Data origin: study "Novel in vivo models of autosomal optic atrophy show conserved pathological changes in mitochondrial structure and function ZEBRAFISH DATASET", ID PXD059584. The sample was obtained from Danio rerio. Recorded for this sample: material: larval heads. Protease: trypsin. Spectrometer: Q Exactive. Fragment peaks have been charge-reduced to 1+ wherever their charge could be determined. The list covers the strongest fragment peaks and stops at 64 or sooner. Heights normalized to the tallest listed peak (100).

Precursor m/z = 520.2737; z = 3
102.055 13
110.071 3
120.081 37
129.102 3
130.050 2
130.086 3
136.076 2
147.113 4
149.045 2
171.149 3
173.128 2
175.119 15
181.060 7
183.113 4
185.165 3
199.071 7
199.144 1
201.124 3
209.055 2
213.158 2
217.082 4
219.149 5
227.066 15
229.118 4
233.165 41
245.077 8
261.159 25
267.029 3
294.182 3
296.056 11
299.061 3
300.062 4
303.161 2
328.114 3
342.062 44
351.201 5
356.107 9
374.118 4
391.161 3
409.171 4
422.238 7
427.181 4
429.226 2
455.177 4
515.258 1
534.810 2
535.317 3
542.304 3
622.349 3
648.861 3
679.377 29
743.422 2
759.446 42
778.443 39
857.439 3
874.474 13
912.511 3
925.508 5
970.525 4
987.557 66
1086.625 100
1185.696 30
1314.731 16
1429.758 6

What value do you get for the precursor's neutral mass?
M = (m/z − 1.00728) × 3 = 1557.799 Da.

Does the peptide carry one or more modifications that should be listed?
No modifications to list.

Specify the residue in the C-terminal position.
Arginine, R.

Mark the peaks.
[(175.119, "y1 +R"), (759.446, "y6"), (874.474, "y7 +D"), (987.557, "y8 +L"), (1086.625, "y9 +V"), (1185.696, "y10 +V"), (1314.731, "y11 +E"), (1429.758, "y12 +D"), (245.077, "b2 +ED"), (374.118, "b3 +E"), (542.304, "y4-NH3"), (857.439, "y7-NH3"), (970.525, "y8-NH3"), (534.810, "y9-H2O^2+"), (648.861, "y11-H2O^2+"), (227.066, "b2-H2O"), (356.107, "b3-H2O"), (455.177, "b4-H2O"), (102.055, "a1"), (217.082, "a2"), (171.149, "internal VV-CO"), (173.128, "internal SI-CO"), (183.113, "internal SI-H2O"), (185.165, "internal VL-CO"), (199.144, "internal VV"), (201.124, "internal SI"), (213.158, "internal VL"), (229.118, "internal EV")]

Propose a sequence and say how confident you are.
EDEVVLDSILRDR, probability 99%

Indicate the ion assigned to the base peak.
At m/z 1086.625: y9, corresponding to the last 9 residues (VLDSILRDR), charge 1+.

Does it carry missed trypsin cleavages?
1 missed: after R11.

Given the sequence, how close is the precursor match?
Referenced to the computed m/z of 520.2739, the error is -0.4 ppm.